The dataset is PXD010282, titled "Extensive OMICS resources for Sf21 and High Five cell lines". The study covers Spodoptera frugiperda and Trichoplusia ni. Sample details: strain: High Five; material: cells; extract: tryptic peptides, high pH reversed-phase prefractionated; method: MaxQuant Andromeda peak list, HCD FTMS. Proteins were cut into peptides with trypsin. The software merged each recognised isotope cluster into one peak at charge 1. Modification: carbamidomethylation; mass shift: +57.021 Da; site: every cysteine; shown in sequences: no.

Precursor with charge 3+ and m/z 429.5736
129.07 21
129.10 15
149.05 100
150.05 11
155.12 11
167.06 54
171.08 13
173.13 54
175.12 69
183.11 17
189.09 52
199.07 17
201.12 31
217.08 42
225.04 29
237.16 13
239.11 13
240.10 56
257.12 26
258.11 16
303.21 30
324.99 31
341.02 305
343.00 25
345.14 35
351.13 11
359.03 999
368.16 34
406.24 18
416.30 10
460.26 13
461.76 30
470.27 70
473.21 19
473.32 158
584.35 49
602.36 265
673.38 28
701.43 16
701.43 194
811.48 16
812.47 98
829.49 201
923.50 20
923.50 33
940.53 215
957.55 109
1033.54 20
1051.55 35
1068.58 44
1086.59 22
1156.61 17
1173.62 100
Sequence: LSEQQVEGLKR, 0.99
Formula: C54H95N17O19
Monoisotopic mass: 1285.6990 Da
Precursor error: -0.0 ppm
Order not shown by the fragments: none
Peak identities: 173.13 = a2 | 175.12 = y1 | 183.11 = b2-H2O | 189.09 = internal-SE-CO | 199.07 = internal-SE-H2O | 201.12 = b2 | 217.08 = internal-SE | 237.16 = y4++ | 240.10 = internal-EQ-H2O | 257.12 = internal-QQ | 258.11 = internal-EQ | 303.21 = y2 | 345.14 = internal-SEQ | 406.24 = y7-H2O++ | 416.30 = y3 | 470.27 = y8-H2O++ | 473.32 = y4 | 584.35 = y5-H2O | 602.36 = y5 | 701.43 = y6 | 811.48 = y7-H2O | 812.47 = y7-NH3 | 829.49 = y7 | 940.53 = y8-NH3 | 957.55 = y8 | 1068.58 = y9-H2O | 1086.59 = y9 | 1156.61 = y10-NH3 | 1173.62 = y10